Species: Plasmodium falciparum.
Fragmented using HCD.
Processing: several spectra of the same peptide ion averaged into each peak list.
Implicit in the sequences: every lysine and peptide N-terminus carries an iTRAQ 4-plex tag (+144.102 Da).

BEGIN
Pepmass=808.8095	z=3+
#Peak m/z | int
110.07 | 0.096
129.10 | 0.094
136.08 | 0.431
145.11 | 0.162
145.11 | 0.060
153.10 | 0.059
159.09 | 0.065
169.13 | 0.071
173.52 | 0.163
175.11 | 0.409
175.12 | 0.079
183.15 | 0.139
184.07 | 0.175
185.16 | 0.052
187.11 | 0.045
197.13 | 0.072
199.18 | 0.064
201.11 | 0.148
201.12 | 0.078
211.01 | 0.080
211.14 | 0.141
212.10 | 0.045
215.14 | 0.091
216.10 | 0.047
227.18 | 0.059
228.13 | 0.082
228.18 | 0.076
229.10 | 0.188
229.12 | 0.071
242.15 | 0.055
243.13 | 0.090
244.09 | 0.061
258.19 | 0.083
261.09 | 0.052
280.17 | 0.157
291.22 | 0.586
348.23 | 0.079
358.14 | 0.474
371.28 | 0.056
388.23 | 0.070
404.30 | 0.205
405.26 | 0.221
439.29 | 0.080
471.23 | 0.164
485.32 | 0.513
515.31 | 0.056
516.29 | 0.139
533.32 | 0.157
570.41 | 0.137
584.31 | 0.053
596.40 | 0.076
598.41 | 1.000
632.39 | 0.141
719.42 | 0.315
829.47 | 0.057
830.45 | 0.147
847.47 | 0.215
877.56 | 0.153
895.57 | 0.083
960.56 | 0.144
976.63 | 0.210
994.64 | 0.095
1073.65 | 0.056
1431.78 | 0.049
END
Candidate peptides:
1) IINIPLSVPMELLQSVQNK, probability 0.99
Modified residues: only the fixed ones | Formula: C104[13C]6H190N26[15N]2O30S | Calculated mass: 2423.4065 Da
Assigned peaks:
ion	m/z
b4	598.41
y1	291.22
b3	485.32
internal PME	358.14
y5	719.42
y2	405.26
y6	847.47
b8-18	976.63
internal PM	229.10
internal PMEL	471.23
cleaved tag	145.11
y3	533.32
b7-18	877.56
internal PM-28	201.11
y6-17	830.45
y7	960.56
y4	632.39
internal IP	211.14
internal IP-28	183.15
y3-17	516.29
a4	570.41
b8	994.64
internal EL-28	215.14
internal EL	243.13
b1	258.19
b7	895.57
internal IN	228.13
internal LS	201.12
internal VP	197.13
internal VP-28	169.13
y2-17	388.23
internal LL-28	199.18
internal LL	227.18
y6-18	829.47
b2	371.28
y8	1073.65
y3-18	515.31
internal LQ	242.15
internal PMELL	584.31
internal ME	261.09
internal QS	216.10
internal SV	187.11